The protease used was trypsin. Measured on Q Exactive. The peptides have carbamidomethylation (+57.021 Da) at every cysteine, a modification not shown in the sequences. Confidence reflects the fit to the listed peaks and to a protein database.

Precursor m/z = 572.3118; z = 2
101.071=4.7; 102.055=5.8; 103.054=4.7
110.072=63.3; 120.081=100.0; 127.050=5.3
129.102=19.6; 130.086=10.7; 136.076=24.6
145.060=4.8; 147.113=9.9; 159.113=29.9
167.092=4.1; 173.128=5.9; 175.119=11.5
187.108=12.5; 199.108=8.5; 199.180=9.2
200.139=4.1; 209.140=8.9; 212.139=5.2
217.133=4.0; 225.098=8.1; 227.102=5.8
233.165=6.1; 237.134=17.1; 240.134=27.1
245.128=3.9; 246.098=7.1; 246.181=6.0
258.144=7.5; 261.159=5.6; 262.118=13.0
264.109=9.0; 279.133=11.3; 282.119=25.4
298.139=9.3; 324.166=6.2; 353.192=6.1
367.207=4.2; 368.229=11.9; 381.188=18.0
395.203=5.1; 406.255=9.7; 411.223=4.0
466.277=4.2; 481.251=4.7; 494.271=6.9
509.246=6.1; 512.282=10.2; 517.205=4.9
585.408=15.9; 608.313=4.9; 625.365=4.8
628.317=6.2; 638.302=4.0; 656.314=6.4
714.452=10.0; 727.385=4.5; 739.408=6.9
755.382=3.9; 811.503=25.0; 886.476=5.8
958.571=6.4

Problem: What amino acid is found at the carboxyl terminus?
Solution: Leucine or isoleucine (L/I)

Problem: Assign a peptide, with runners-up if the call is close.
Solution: GSIFNLGSHVL (0.99)

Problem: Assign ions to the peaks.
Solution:
| m/z | ion |
|---|---|
| 368.229 | y(3)+ |
| 512.282 | y(5)+ |
| 625.365 | y(6)+ |
| 739.408 | y(7)+ |
| 886.476 | y(8)+ |
| 145.060 | b(2)+ |
| 258.144 | b(3)+ |
| 494.271 | y(5)-H2O+ |
| 127.050 | b(2)-H2O+ |
| 240.134 | b(3)-H2O+ |
| 264.109 | internal-GSH-H2O |
| 282.119 | internal-GSH |
| 324.166 | internal-SHV |
| 381.188 | internal-GSHV |
| 395.203 | internal-LGSH |
| 110.072 | H immonium |
| 120.081 | F immonium |